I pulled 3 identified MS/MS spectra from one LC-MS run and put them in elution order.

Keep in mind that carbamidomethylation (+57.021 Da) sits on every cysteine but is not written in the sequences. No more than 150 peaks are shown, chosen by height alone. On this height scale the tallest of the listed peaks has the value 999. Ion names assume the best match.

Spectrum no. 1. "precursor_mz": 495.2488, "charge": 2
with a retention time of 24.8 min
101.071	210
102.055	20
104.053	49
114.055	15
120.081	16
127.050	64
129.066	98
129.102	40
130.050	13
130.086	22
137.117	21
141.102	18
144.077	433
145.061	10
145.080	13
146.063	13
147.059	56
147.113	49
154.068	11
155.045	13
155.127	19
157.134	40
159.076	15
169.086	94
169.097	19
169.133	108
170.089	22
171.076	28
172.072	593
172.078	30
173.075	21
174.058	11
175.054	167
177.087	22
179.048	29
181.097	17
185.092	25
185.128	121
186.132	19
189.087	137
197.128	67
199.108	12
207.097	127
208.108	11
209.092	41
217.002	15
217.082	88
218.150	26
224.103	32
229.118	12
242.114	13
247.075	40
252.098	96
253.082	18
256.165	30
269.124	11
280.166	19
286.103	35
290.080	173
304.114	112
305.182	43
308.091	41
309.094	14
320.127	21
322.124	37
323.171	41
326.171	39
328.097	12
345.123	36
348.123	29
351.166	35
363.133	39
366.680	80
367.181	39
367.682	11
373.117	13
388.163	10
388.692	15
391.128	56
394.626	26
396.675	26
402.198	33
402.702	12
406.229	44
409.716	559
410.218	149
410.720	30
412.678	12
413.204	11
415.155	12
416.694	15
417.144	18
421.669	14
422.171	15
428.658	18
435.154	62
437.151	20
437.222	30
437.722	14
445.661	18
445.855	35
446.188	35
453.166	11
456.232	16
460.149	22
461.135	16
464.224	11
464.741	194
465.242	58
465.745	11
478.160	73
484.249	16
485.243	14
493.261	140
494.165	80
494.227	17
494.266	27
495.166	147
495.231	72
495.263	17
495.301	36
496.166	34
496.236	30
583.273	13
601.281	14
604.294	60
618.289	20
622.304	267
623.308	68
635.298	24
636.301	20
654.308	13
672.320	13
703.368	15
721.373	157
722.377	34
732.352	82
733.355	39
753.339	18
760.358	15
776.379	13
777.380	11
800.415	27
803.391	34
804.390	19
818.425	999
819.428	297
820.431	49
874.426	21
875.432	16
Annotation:
- immonium Q, 101.071
- immonium E, 102.055
- y1-H2O, 129.102
- y1-NH3, 130.086
- a1, 144.077
- a1 13C, 145.080
- y1, 147.113
- internal-SA, 159.076
- internal-PV-CO, 169.133
- internal-ST-H2O, 171.076
- b1, 172.072
- b1 13C, 173.075
- internal-ST, 189.087
- internal-PV, 197.128
- internal-ES, 217.082
- y2, 218.150
- internal-VE, 229.118
- b2-NH3, 252.098
- b2, 269.124
- y3, 305.182
- internal-PVE, 326.171
- b3-NH3, 351.166
- y4, 406.229
- y8++, 409.716
- y8++ 13C, 410.218
- y8++ 13C2, 410.720
- internal-PVES, 413.204
- y5, 493.261
- y5 13C, 494.266
- internal-PVESTS, 601.281
- y6-H2O, 604.294
- y6, 622.304
- y6 13C, 623.308
- y7-H2O, 703.368
- y7, 721.373
- y7 13C, 722.377
- y8-H2O, 800.415
- y8, 818.425
- y8 13C, 819.428
- y8 13C2, 820.431
Potential peptides:
1. [+43.0058]-QPVESTSAK - firm
Calculated monoisotopic mass: 988.4825 Da
Residues the ladder does not order: none

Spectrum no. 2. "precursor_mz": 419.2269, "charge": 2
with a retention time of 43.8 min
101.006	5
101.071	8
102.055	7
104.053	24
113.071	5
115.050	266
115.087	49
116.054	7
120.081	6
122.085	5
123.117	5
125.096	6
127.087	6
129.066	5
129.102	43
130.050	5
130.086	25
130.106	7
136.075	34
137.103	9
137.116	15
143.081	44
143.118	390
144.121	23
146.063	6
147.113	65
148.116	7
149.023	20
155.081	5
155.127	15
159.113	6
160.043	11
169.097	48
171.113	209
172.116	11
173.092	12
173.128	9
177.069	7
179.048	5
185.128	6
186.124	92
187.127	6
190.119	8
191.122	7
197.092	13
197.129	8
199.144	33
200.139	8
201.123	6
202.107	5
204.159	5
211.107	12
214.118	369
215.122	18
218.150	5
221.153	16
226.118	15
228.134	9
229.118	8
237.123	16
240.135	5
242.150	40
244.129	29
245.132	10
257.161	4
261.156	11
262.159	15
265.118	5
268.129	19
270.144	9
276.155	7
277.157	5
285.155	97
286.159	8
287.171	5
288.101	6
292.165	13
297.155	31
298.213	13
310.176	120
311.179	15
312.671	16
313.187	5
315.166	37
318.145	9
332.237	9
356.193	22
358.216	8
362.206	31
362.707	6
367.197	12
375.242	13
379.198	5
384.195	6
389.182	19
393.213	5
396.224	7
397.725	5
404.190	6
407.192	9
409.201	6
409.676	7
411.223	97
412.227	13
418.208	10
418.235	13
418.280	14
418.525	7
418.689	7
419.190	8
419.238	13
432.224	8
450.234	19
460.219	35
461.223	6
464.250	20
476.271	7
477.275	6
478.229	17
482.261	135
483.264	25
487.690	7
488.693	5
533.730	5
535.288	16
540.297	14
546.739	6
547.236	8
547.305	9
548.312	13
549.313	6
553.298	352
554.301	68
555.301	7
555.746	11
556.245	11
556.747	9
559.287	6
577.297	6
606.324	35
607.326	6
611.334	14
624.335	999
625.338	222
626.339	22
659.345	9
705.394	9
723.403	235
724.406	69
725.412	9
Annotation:
- b1, 115.050
- internal-AA-CO, 115.087
- b1 13C, 116.054
- y1-H2O, 129.102
- y1-NH3, 130.086
- y1-H2O 13C, 130.106
- immonium Y, 136.075
- internal-AA, 143.081
- internal-VA-CO, 143.118
- internal-VA-CO 13C, 144.121
- y1, 147.113
- y1 13C, 148.116
- internal-AT-H2O, 155.081
- internal-VA, 171.113
- internal-VA 13C, 172.116
- internal-AT, 173.092
- a2, 186.124
- a2 13C, 187.127
- b2, 214.118
- b2 13C, 215.122
- internal-AAT-H2O, 226.118
- internal-TY-CO, 237.123
- internal-VAA, 242.150
- internal-AAT, 244.129
- internal-AAT 13C, 245.132
- a3, 257.161
- internal-TY, 265.118
- b3, 285.155
- b3 13C, 286.159
- y2-H2O, 292.165
- y2, 310.176
- y2 13C, 311.179
- y6++, 312.671
- internal-VAAA, 313.187
- internal-AAAT, 315.166
- b4, 356.193
- y7++, 362.206
- y7++ 13C, 362.707
- y3-H2O, 393.213
- internal-AATY, 407.192
- y3, 411.223
- y3 13C, 412.227
- y4-H2O, 464.250
- y4, 482.261
- y4 13C, 483.264
- y5-H2O, 535.288
- y5, 553.298
- y5 13C, 554.301
- y5 13C2, 555.301
- y6-H2O, 606.324
- y6-H2O 13C, 607.326
- y6, 624.335
- y6 13C, 625.338
- y6 13C2, 626.339
- y7-H2O, 705.394
- y7, 723.403
- y7 13C, 724.406
- y7 13C2, 725.412
Potential peptides:
1. [+43.0058]-AVAAATYK - firm
Calculated monoisotopic mass: 836.4392 Da
Residues the ladder does not order: none

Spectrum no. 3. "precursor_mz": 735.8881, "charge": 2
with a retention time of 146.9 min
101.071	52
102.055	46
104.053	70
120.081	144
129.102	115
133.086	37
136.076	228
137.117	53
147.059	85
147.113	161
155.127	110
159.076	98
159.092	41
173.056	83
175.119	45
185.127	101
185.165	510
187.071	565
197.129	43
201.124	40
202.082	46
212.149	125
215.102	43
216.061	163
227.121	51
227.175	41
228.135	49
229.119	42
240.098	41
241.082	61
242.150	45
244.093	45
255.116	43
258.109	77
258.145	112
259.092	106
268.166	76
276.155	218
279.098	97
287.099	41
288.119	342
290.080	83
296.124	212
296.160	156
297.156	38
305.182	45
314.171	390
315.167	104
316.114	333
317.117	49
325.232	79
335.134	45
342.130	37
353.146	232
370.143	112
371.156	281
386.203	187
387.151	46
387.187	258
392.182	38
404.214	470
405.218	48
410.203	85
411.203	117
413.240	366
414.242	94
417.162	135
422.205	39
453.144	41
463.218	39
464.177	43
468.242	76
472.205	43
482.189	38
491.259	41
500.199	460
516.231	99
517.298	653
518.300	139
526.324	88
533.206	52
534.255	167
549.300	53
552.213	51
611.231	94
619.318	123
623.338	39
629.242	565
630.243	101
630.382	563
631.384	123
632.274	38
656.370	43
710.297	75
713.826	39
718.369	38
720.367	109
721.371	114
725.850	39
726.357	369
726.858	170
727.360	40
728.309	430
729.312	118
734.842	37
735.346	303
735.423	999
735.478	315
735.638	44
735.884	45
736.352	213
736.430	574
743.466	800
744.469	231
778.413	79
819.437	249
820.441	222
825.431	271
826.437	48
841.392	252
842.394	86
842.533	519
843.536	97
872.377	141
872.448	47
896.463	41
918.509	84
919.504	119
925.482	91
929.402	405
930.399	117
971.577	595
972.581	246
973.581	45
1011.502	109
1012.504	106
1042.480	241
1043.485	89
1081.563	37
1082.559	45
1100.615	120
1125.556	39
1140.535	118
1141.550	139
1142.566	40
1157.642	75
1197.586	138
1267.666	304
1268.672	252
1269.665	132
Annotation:
- immonium Q, 101.071
- immonium E, 102.055
- y1-H2O, 129.102
- y1, 147.113
- internal-TG, 159.076
- internal-GE, 187.071
- internal-EV-CO, 201.124
- internal-LL, 227.175
- internal-EV, 229.119
- internal-QE-H2O, 240.098
- internal-EE-H2O, 241.082
- internal-IQ, 242.150
- internal-QE, 258.109
- y2-H2O, 258.145
- internal-EE, 259.092
- y2, 276.155
- internal-TGE, 288.119
- b3-H2O, 296.124
- internal-GEE, 316.114
- internal-GEE 13C, 317.117
- b4-H2O, 353.146
- b4, 371.156
- y3-H2O, 386.203
- y3-NH3, 387.187
- y3, 404.214
- y3 13C, 405.218
- internal-TGEE, 417.162
- a5, 472.205
- b5-H2O, 482.189
- b5, 500.199
- y4, 517.298
- y4 13C, 518.300
- b6-H2O, 611.231
- b6, 629.242
- b6 13C, 630.243
- y5, 630.382
- y5 13C, 631.384
- b7-H2O, 710.297
- b7, 728.309
- b7 13C, 729.312
- precursor++, 735.884
- y6, 743.466
- y6 13C, 744.469
- b8, 841.392
- b8 13C, 842.394
- y7, 842.533
- y7 13C, 843.536
- y8, 971.577
- y8 13C, 972.581
- y8 13C2, 973.581
- y9, 1100.615
- y10, 1157.642
Potential peptides:
1. [-17.0265]-QTTGEEVLLIQEK - firm
Calculated monoisotopic mass: 1469.7613 Da
Residues the ladder does not order: Q1-T3

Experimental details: The sample was taken from Homo sapiens. Sample conditions: material: cells; strain: 143B.TK- and its rho0 derivative (mixed); method: SILAC labelling, Q Exactive; silac mix: rho0 cells versus parental 143B.TK- cells. The protein sample was treated with trypsin for digestion. The experiment used HCD for fragmentation.